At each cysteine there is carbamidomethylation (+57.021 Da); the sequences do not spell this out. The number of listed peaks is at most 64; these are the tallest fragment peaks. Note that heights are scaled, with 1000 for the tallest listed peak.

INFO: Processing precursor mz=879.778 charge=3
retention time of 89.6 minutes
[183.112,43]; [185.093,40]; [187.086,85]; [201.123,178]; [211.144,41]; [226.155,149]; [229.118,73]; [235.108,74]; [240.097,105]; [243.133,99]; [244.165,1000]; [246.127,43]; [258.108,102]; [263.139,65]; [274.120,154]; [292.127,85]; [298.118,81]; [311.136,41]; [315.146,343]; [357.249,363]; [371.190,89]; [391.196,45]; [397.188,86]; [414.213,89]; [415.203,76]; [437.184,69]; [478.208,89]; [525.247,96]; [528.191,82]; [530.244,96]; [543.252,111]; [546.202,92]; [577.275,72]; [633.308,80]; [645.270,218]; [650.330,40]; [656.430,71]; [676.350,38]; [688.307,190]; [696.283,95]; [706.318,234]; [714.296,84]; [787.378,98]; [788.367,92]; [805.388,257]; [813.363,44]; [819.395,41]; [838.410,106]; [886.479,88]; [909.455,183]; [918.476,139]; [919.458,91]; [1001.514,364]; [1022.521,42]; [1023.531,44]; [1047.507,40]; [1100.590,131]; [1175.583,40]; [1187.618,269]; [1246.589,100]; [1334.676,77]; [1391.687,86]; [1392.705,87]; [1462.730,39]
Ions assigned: y2 = 244.17; y3 = 357.25; y6 = 656.43; y8 = 886.48; y9 = 1001.51; y10 = 1100.59; y11 = 1187.62; y12 = 1334.68; y13 = 1391.69; y14 = 1462.73; b2 = 229.12; b3 = 415.20; b4 = 543.25; b5 = 706.32; b6 = 805.39; b7 = 918.48; b8 = 1047.51; b9 = 1175.58; b10 = 1246.59; y2-H2O = 226.16; b3-H2O = 397.19; b4-H2O = 525.25; b5-H2O = 688.31; b6-H2O = 787.38; b6-NH3 = 788.37; a2 = 201.12; int IP = 211.14; int FS = 235.11; int EQ-H2O = 240.10; int LE = 243.13; int EQ = 258.11; int YV = 263.14; int QY = 292.13; int WQ = 315.15; int LEQ = 371.19; int QYV = 391.20; int VWQ = 414.21; int WQY = 478.21; int VWQY = 577.28
Suggested sequence: EVWQYVLEQAGFSVDDDSLVIPK [almost certain]
Modified residues: none
Protein match: Caspase-8 (DPMN_182807, A0A9D4DGD4)
Position in protein: 653-675
Protein's organism: Dreissena polymorpha
Observed mass: 2636.312 Da

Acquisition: Organism: Dreissena polymorpha. Digest: trypsin. Data acquired on Q Exactive.